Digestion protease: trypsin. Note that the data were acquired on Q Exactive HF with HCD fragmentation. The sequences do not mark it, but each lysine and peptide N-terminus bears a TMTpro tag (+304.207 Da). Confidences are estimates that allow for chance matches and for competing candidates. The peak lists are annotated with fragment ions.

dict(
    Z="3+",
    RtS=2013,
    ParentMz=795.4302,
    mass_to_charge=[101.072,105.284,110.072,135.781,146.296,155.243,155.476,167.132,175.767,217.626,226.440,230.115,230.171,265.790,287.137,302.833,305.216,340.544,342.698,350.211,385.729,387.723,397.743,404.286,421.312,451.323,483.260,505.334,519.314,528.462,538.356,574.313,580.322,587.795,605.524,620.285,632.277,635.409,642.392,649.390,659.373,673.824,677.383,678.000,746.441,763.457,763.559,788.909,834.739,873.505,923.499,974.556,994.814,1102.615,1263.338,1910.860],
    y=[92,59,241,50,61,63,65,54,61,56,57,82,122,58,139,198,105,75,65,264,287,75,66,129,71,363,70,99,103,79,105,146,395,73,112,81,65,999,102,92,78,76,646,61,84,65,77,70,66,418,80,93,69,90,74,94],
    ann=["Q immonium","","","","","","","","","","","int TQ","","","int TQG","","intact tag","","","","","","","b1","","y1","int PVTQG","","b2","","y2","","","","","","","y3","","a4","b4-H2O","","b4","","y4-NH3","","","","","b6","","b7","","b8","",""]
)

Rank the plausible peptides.
* VDGTPVTQGMETTQPSK (very strong)

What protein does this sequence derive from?
Ig lambda-1 chain C region (P01843), residues 43 to 59; number of other genes with the same peptide: 4.

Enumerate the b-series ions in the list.
b1, b2, b4, b6, b7 and b8.